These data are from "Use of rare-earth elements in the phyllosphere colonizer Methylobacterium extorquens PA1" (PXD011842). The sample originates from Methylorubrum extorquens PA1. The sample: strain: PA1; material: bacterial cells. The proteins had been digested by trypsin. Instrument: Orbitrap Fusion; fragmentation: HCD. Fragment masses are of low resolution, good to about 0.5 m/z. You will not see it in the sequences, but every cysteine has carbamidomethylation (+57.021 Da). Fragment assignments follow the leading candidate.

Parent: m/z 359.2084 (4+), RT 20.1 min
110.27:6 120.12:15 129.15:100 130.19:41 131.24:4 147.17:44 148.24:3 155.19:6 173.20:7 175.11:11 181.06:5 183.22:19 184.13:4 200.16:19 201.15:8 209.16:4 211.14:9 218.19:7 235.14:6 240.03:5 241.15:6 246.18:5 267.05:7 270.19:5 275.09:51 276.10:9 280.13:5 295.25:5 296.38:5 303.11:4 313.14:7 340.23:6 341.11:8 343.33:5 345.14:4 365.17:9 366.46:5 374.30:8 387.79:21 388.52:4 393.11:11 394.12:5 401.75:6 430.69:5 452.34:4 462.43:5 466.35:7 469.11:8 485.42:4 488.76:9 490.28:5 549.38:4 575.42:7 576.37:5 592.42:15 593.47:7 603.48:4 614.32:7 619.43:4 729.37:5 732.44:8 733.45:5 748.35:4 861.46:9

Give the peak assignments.
147.17 [y1+], 218.19 [y2+], 275.09 [y3+], 374.30 [y4+], 490.28 [y9++], 200.16 [b2+], 592.42 [b6+], 401.75 [b8++], 466.35 [b9++], 129.15 [y1-H2O+], 614.32 [y6-H2O+], 183.22 [b2-NH3+], 295.25 [b3-H2O+], 575.42 [b6-NH3+], 593.47 [b6+ isotope]

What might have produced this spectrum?
AKLAAHPIEEVGAK (prob. 99%)

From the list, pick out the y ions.
y1, y2, y3, y4 and y9.

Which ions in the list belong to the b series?
b2, b6, b8 and b9.

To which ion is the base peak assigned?
The annotation at m/z 129.15 is y1-H2O+, which stands for the last residue (K), charge 1+ after loss of water.

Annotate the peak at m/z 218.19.
At m/z 218.19: y2+, corresponding to the last 2 residues (AK), charge 1+.